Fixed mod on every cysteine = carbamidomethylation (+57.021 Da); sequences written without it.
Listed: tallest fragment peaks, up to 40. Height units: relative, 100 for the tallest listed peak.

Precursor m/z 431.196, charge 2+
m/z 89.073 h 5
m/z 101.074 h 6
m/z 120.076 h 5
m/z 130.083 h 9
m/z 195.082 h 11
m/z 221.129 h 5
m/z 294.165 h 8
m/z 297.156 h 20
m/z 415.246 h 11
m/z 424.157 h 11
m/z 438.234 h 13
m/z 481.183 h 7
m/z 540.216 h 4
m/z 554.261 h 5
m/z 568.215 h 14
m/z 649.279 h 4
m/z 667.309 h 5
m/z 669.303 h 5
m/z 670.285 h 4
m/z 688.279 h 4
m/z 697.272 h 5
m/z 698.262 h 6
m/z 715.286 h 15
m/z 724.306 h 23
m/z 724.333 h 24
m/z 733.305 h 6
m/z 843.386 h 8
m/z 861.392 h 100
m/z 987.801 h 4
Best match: HGNDGSFK [confident, 99%]
Modifications: none | Theoretical neutral mass: 860.3777 Da | Intensity explained: 59% | Bonds covered: 6 of 7 | Organism: Helicobacter pylori | Observed mass: 860.377 Da | Residues whose order the peaks leave open: N3-D4
Identified fragments: 438.234 y4, 667.309 y6, 724.333 y7, 424.157 b4, 481.183 b5, 568.215 b6, 715.286 b7, 697.272 b7-H2O, 698.262 b7-NH3, 540.216 a6, 861.392 precursor

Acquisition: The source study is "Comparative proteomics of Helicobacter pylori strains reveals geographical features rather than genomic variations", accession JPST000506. Recorded for this sample: organism: Helicobacter pylori. The proteins underwent trypsin digestion.